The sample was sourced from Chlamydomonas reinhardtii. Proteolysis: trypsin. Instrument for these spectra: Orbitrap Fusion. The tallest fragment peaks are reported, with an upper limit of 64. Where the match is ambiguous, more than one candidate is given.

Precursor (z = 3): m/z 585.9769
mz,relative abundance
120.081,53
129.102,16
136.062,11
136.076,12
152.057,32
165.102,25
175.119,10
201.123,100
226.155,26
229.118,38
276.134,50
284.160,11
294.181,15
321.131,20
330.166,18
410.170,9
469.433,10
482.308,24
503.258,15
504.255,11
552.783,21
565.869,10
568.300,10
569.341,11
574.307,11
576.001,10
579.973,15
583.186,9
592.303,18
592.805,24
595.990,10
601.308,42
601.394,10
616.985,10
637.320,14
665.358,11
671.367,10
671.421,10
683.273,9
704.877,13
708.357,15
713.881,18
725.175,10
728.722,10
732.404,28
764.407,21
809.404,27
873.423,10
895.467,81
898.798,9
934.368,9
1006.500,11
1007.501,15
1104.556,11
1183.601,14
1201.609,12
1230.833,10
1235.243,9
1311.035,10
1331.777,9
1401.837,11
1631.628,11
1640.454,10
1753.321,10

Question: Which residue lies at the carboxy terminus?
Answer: Lysine, i.e. K.

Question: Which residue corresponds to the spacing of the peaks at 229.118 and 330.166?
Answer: The observed gap, 101.048, agrees with the residue mass of threonine (T), 101.048.

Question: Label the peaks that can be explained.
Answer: 120.081 immonium F | 129.102 y1-H2O+ | 201.123 a2+ | 226.155 int PK | 229.118 b2+ | 294.181 y2+ | 330.166 b3+ | 504.255 y9++ | 552.783 y10++ | 579.973 precursor-H2O+++ | 592.303 y11-H2O++ | 592.805 y11-H2O++ 13C | 601.308 y11++ | 637.320 y5+ | 665.358 y12++ | 704.877 y13-H2O++ | 708.357 y6+ | 713.881 y13++ | 764.407 y14++ | 809.404 y7+ | 1007.501 y9+ | 1104.556 y10+ | 1183.601 y11-H2O+ | 1201.609 y11+

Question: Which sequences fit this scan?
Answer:
#1 DLTPKPPPTTAVDEFK (very strong, 99%)